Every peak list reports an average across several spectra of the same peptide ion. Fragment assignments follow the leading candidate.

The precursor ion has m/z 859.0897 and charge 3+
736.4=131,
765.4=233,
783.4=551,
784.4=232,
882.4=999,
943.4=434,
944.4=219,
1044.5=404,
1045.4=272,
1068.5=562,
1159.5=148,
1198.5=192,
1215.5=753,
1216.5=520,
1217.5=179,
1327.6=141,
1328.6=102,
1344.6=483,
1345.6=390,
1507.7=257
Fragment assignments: 943.4: y_7; 1044.5: y_8; 1215.5: y_10; 1344.6: y_11; 1507.7: y_12; 882.4: b_9; 1068.5: b_10; 1198.5: y_10-NH3; 1327.6: y_11-NH3; 765.4: b_8-H2O or y_6-H2O; 783.4: y_6 or b_8; 944.4: y_7 M+1; 1045.4: y_8 M+1; 1216.5: y_10 M+1; 1328.6: y_11-NH3 M+1; 1345.6: y_11 M+1
ID: KPQVGVSSVWYEGNTC[+57.0215]NMHLLR, probability 90%
Modified residues: carbamidomethylation on C16 | Theoretical neutral mass: 2574.2471 Da | Intensity explained: 90% | Bond coverage: 6 of 21

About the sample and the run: Taxonomy: Zea mays. The experiment used HCD for fragmentation. Fragment tolerance: 0.5 m/z.